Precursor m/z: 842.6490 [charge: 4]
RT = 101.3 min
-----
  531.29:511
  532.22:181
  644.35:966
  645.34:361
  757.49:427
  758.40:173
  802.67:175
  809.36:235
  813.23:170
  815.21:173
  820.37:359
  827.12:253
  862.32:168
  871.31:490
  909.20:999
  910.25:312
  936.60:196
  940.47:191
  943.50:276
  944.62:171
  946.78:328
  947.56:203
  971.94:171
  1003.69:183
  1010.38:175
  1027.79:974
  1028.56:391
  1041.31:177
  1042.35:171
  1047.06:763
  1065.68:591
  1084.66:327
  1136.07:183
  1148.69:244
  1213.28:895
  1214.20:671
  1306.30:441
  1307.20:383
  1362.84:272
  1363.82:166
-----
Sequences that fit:
1) MVSDINNAWGC(+57.02)LEQAEKGYEEWLLNEIR	possible, 60%
2) something else	possible, 40%
Ions assigned: {"531.29": "y4", "532.22": "y4 13C", "644.35": "y5", "645.34": "y5 13C", "757.49": "y6", "758.40": "y6 13C", "943.50": "y7", "944.62": "y7 13C", "1148.69": "b20^2+", "1213.28": "b21^2+", "1306.30": "b22^2+", "1362.84": "b23^2+"}

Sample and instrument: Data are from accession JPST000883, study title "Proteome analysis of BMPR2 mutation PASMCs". The sample material stems from Mus musculus. Sample details: material: pulmonary artery smooth muscle cells; treatment: hypoxia. Cleavage enzyme: trypsin. Which instrument? Orbitrap Fusion ETD. Fragment masses are of low resolution, good to about 0.5 m/z.